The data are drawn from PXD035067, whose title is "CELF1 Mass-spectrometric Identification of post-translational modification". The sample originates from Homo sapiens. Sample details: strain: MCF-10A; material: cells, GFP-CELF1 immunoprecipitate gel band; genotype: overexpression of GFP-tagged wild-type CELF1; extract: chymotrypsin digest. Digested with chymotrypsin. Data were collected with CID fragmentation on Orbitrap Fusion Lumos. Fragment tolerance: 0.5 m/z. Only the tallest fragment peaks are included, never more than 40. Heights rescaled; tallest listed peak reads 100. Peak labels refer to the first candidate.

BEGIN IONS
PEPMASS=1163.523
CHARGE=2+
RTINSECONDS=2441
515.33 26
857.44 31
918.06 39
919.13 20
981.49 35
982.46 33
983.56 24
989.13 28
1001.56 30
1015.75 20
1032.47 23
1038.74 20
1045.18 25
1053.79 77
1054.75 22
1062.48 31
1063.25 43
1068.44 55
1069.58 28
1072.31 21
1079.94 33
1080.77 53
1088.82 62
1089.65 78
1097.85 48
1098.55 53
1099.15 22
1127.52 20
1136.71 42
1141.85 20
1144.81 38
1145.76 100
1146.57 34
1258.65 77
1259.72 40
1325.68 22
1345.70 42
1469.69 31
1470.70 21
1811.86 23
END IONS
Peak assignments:
b6: 515.33
b10: 857.44
y10: 981.49
b12: 1001.56
y11: 1068.44
y11 isotope: 1069.58
b14-H2O: 1127.52
b15: 1258.65
b15 isotope: 1259.72
y14: 1325.68
b16: 1345.70
y16: 1469.69
y16 isotope: 1470.70
y20: 1811.86
Best hit: AGMAALN(deam)GGLGSSGLSN(deam)GTGSTMEAL (0.85)
Chemical formula: C93H156N26O39S2
Bonds covered: 5 of 25
Organism: Homo sapiens
Observed mass: 2325.031 Da